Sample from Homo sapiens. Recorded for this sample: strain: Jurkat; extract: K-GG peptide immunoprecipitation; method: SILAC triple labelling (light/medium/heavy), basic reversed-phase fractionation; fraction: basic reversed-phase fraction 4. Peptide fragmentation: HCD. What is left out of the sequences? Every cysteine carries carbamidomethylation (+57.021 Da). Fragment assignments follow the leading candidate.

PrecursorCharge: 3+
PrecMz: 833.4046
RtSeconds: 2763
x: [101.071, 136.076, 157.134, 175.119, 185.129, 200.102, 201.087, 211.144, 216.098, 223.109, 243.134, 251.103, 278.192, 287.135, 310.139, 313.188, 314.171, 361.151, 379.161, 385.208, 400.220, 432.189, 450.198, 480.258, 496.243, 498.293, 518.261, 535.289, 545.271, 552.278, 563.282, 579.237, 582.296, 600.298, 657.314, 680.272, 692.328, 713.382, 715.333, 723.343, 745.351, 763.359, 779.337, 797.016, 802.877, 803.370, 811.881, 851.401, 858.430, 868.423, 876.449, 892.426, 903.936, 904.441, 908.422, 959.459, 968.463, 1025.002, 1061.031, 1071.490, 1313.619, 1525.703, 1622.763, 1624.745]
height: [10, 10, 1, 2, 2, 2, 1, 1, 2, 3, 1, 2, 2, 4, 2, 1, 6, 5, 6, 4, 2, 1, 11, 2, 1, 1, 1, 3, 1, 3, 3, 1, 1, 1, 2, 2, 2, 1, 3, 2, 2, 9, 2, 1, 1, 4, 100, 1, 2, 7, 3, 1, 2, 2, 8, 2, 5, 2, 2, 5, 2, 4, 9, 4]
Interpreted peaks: {"1525.703": "y13", "1622.763": "y14 +P", "811.881": "y14++", "868.423": "y15++ +L", "968.463": "y17++ +EA", "1025.002": "y18++ +I", "251.103": "b2 +YS", "379.161": "b3 +Q", "450.198": "b4 +A", "563.282": "b5 +I", "692.328": "b6 +E", "763.359": "b7 +A", "876.449": "b8 +L", "802.877": "y14-H2O++", "803.370": "y14-NH3++", "959.459": "y17-H2O++", "361.151": "b3-H2O", "432.189": "b4-H2O", "545.271": "b5-H2O", "745.351": "b7-H2O", "858.430": "b8-H2O", "223.109": "a2", "535.289": "a5", "157.134": "AI-CO internal", "185.129": "AI internal", "200.102": "QA internal", "201.087": "EA internal", "211.144": "LP internal", "216.098": "SQ internal", "243.134": "IE internal", "287.135": "SQA internal", "310.139": "PPD internal", "313.188": "QAI internal", "314.171": "AIE internal", "385.208": "AIEA internal", "400.220": "SQAI internal", "101.071": "imm Q", "136.076": "imm Y"}
Rank 1: YSQAIEALPPDKYGQN(+0.98)ESFARI (confidence 0.50); else YSQAIEALPPDKYGQ(+0.98)NESFARI (confidence 0.40)
Same sequence; the site is what is uncertain.
Protein match: Dual specificity protein kinase TTK (TTK, P33981)
Species: Homo sapiens
Neutral mass: 2497.192 Da